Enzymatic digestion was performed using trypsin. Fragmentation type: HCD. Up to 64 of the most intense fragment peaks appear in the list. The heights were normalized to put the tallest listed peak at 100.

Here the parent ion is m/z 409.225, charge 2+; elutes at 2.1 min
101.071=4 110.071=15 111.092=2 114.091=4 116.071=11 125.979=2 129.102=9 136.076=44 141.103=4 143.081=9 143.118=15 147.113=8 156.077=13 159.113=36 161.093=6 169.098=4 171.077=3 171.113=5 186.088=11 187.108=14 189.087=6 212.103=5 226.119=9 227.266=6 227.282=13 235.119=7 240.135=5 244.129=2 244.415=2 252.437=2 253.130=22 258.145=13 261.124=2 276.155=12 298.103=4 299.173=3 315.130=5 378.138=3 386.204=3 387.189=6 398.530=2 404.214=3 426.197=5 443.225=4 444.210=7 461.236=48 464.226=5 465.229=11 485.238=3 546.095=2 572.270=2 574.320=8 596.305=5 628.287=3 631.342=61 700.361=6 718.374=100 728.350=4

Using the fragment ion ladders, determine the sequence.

A neutral mass of 816.435 Da follows from the precursor at m/z 409.225 with charge 2+.

y series, C-terminal end first, starting from the mass of water plus a proton (19.018):
y1 147.113: +128.095 = K
y2 276.155: +129.042 = E
y3 404.214: +128.059 = Q
y4 461.236: +57.022 = G
y5 574.320: +113.084 = L/I
y6 631.342: +57.022 = G
y7 718.374: +87.032 = S
Subtracting the last y ion from MH+: 99.07 = V

b series read N-terminus first; origin at a proton (1.007):
b2 187.108: +186.101 = a mass that would fit S + V
b3 244.129: +57.021 = G

The spectrum matches VSGIGQEK, whose calculated mass is 816.434 Da. The steps do not tell L from I, so the letters chosen there are not shown by the ladders.

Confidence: 0.99
Identified fragments:
* 718.37 = y7
* 631.34 = y6
* 461.24 = y4
* 159.11 = a2
* 143.12 = internal-GI-CO
* 187.11 = b2
* 258.15 = y2-H2O
* 276.16 = y2
* 186.09 = internal-GQ
* 129.10 = y1-H2O
* 226.12 = b3-H2O
* 574.32 = y5
* 147.11 = y1
* 444.21 = y4-NH3
* 700.36 = y7-H2O
* 387.19 = y3-NH3
* 315.13 = internal-GQE
* 171.11 = internal-GI
* 101.07 = imm. Q
* 443.23 = y4-H2O
* 169.10 = b2-H2O
* 386.20 = y3-H2O
* 299.17 = internal-IGQ
* 404.21 = y3
* 244.13 = b3